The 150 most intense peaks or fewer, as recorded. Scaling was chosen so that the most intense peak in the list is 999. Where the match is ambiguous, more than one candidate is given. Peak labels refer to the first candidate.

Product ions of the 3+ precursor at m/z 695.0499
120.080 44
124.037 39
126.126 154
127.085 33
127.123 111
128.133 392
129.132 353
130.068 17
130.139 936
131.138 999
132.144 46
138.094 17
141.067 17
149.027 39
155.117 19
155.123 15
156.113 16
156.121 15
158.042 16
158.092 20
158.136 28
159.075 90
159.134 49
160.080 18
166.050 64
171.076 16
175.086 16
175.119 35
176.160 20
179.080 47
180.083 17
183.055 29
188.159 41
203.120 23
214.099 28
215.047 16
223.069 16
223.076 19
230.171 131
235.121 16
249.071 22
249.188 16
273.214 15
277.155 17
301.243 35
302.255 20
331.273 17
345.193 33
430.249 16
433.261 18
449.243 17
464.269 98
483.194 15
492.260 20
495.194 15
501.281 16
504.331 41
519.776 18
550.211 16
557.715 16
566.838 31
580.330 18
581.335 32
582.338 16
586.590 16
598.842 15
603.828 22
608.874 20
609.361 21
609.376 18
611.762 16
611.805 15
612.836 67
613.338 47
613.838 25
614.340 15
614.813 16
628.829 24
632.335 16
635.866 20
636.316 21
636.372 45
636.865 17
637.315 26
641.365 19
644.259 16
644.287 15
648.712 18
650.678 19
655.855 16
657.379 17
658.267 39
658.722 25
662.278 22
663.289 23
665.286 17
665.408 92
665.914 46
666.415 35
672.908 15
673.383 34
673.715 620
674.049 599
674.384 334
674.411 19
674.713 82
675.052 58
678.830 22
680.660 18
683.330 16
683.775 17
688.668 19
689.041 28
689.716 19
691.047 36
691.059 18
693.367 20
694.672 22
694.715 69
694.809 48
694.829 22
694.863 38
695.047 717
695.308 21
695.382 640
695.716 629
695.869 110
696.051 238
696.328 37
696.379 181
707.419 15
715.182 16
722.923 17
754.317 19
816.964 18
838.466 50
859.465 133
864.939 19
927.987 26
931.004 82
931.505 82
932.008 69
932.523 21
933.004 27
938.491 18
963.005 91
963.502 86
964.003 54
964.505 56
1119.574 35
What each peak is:
- y2 +QK[TMT6plex], 504.331
- y5 +PEE, 859.465
- y6++ +K[TMT6plex], 608.874
- y7++ +L, 665.408
- y8++ +D, 722.923
- b1 +[TMT6plex]-D, 345.193
- b2 +F, 492.260
- b4 +M[Oxidation]D, 754.317
- b6++ +LK[TMT6plex], 612.836
- b6-H2O++, 603.828
- a2, 464.269
- prec-CH4SO+++, 673.715
- prec-H2O+++, 689.041
- prec+++, 695.047
- imm. F, 120.080
- whole tag, 230.171
- reporter, 126.126
- reporter, 127.123
- reporter, 128.133
- reporter, 129.132
- reporter, 130.139
- reporter, 131.138
- y6++ 13C, 609.376
- b6++ 13C, 613.338
- b6++ 13C2, 613.838
- b6++ 13C3, 614.340
- y7++ 13C, 665.914
- y7++ 13C2, 666.415
- prec-CH4SO+++ 13C, 674.049
- prec-CH4SO+++ 13C2, 674.384
- prec-CH4SO+++ 13C3, 674.713
- prec+++ 13C, 695.382
- prec+++ 13C2, 695.716
- prec+++ 13C3, 696.051
Match: [TMT6plex]-DFM[Oxidation]DLK[TMT6plex]PEEQK[TMT6plex] [99%]
Theoretical neutral mass: 2082.1276 Da
Precursor mass error: +0.1 ppm
Share of listed intensity explained: 69%
Bonds covered: 7 of 10
Order taken from the database: P7-E9, Q10-K11

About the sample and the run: EVs isolated from culture medium; proteins extracted with an exosome protein kit, reduced with DTT, alkylated with iodoacetamide, trypsin digested, C18 desalted, TMT labelled, HPLC fractionated, LC-MS/MS, MaxQuant. Digestion protease: trypsin.